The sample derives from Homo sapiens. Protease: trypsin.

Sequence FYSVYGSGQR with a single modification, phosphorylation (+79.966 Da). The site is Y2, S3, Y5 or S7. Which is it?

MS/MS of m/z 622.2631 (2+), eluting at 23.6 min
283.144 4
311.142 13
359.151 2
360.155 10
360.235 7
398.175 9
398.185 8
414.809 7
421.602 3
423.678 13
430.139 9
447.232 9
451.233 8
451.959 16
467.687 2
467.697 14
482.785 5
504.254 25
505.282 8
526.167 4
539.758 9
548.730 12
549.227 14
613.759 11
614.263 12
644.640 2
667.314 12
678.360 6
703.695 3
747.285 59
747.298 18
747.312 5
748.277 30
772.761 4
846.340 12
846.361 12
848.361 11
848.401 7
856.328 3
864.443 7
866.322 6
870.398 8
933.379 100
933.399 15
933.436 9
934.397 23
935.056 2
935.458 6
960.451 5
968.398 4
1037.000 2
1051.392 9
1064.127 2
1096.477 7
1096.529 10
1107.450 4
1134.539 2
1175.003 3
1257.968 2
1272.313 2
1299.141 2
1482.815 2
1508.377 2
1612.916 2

Modification at Y5 explains y7++ at 423.678, y6 at 747.285 and y7 at 846.361; modification at S3 does not. When tested against y4 at 447.232 and y5 at 504.254, the placement at Y5 holds and the placement at S7 does not. For b2 at 311.142, y6 at 747.285 and y8 at 933.379, Y5 gives a match and placement on Y2 gives none. The modification lies on Y5, hence FYSVY[+79.9663]GSGQR.

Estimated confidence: near certain
What each peak is:
  283.144 a2
  311.142 b2
  398.175 b3
  423.678 y7++
  430.139 internal-SVY[+79.9663]
  447.232 y4
  504.254 y5
  548.730 y9++
  549.227 y9++ iso1
  613.759 p-NH3++
  614.263 p-NH3++ iso1
  747.285 y6
  846.361 y7
  866.322 b7-H2O
  933.379 y8
  1051.392 b9-H2O